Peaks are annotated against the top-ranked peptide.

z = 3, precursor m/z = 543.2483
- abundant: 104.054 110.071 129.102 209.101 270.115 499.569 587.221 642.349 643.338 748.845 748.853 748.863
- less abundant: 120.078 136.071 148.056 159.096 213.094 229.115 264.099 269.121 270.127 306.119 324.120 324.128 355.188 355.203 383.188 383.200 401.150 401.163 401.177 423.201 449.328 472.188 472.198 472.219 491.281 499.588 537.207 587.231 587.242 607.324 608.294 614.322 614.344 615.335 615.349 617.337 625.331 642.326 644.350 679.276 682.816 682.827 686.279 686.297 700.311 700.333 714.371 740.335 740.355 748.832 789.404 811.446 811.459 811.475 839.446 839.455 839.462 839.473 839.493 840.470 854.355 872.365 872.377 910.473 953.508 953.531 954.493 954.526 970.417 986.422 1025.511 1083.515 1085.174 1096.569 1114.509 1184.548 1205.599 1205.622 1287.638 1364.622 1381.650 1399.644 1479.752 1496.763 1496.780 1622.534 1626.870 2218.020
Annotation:
ion	m/z
y(2) +MN	264.099
y(3) +H	401.163
y(4) +A	472.198
y(5) +D	587.221
y(6) +V	686.297
y(7) +W	872.377
y(8) +N	986.422
y(9) +K	1114.509
y(12) +GDI	1399.644
y(12)^2+	700.333
y(13)^2+ +P	748.853
y(13)^3+	499.569
b(4)	401.150
b(6) +IK	642.326
b(12)	1364.622
b(12)^2+	682.827
y(7)-18	854.355
y(12)-18	1381.650
y(13)-17^2+	740.335
int(DAH)	324.128
int(PGDI)	383.188
int(WVD)	401.177
int(VDAH)	423.201
int(WVDA)	472.219
int(PGDIKN)	625.331
immonium M	104.054
immonium H	110.071
Best candidate: MPGDIKNWVDAHMN
Assignment confidence: 99%
Lower-ranked matches: none found
Mods: none
Formula: C70H106N20O21S2
Calculated mass: 1626.7283 Da
Precursor mass error: -3.2 ppm
Matched intensity: 33%
Bond coverage: 11 of 13
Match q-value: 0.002
Taxon: Homo sapiens
Neutral mass: 1626.723 Da
Order not fixed by the main ion series: G3-D4, M13-N14

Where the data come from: Species sampled: Homo sapiens. Recorded for this sample: run type: fraction series; strain: IHW09004; material: HLA-homozygous B lymphoblastoid cells; medium: RPMI with 15% fetal bovine serum and sodium pyruvate; extract: HLA-DQ-bound peptides (SPVL3 antibody affinity eluate); fraction: RP-HPLC fraction 23. Undigested sample; no protease applied. The spectra were recorded on TripleTOF 5600.